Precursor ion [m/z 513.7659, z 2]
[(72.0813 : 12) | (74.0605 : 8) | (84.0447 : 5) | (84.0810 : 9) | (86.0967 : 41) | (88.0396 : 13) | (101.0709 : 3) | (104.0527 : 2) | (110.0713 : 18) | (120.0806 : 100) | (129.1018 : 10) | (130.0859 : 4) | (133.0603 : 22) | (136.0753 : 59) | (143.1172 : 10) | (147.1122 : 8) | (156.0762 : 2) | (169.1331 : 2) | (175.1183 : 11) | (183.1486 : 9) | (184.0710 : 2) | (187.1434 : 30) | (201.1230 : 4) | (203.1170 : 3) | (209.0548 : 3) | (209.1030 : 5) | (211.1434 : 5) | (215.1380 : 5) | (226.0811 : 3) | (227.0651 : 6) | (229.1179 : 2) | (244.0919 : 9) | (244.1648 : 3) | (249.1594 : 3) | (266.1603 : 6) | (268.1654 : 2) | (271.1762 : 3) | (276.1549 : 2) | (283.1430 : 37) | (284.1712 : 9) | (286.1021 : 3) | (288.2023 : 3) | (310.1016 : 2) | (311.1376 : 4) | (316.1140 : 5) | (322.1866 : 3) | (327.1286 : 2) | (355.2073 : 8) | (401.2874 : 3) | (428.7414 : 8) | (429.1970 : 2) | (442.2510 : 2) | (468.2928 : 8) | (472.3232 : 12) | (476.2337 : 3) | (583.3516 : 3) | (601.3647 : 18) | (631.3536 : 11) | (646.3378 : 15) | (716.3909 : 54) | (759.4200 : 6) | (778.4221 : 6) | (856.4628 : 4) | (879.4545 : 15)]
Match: FYDEALIR
Chance of being right: 0.99
Modified residues: none | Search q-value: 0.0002 | Taxon: Saccharomyces cerevisiae
What each peak is: Imm-E-H2O = 84.0447; Imm-L/I = 86.0967; Imm-D = 88.0396; Imm-F = 120.0806; Imm-Y = 136.0753; y1 = 175.1183; y2-NH3 = 271.1762; a2 = 283.1430; y2 = 288.2023; b2 = 311.1376; internal-DEA = 316.1140; y3 = 401.2874; internal-DEAL = 429.1970; y4 = 472.3232; y5-H2O = 583.3516; y5 = 601.3647; y6 = 716.3909; y7 = 879.4545

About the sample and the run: Taxonomy: Saccharomyces cerevisiae. Sample details: material: whole cell lysate, affinity pulldown eluate; medium: YPD; time: mid-exponential phase. Cleavage enzyme: trypsin. Instrument used: Q Exactive.